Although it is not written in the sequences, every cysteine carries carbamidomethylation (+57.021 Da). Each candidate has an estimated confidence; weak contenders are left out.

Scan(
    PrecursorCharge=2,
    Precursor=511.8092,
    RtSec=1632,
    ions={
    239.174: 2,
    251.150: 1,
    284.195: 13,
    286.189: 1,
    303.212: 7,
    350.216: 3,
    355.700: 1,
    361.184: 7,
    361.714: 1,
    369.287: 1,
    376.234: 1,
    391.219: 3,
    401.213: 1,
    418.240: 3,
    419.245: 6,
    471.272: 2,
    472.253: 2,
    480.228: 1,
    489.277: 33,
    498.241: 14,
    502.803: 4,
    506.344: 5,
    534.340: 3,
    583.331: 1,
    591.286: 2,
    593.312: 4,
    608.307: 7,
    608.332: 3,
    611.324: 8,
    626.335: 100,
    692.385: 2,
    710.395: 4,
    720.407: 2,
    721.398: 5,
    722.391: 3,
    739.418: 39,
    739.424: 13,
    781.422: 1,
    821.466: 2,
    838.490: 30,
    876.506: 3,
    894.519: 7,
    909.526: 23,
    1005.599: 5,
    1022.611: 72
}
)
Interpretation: LAVIHADRK
Reliability: firm
Modified residues: none; Formula: C45H79N15O12; Calculated monoisotopic mass: 1021.6033 Da; Mass error: +0.6 ppm; Bonds covered: 8 of 8; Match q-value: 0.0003; Source protein: TonB-dependent outer membrane channel HutA (hutA, A0A0H3CA06); Species: Caulobacter vibrioides; Neutral mass: 1021.604 Da; Specificity: one end was not made by the enzyme; Stretches of unproven order: none
What each peak is:
| m/z | ion |
|---|---|
| 251.150 | int. IH |
| 284.195 | b3+ |
| 286.189 | y2-NH3+ |
| 303.212 | y2+ |
| 350.216 | int. VIH |
| 401.213 | y3-NH3+ |
| 418.240 | y3+ |
| 471.272 | y4-H2O+ |
| 472.253 | y4-NH3+ |
| 480.228 | int. HADR |
| 489.277 | y4+ |
| 502.803 | prec-H2O++ |
| 506.344 | a5+ |
| 534.340 | b5+ |
| 608.332 | y5-H2O+ |
| 626.335 | y5+ |
| 720.407 | b7+ |
| 722.391 | y6-NH3+ |
| 739.418 | y6+ |
| 821.466 | y7-NH3+ |
| 838.490 | y7+ |
| 876.506 | b8+ |
| 909.526 | y8+ |
| 1022.611 | prec+ |

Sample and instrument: Sample species: Caulobacter vibrioides NA1000. Recorded for this sample: strain: NA1000; material: whole cells. The digest was prepared with trypsin. Instrument: timsTOF Pro.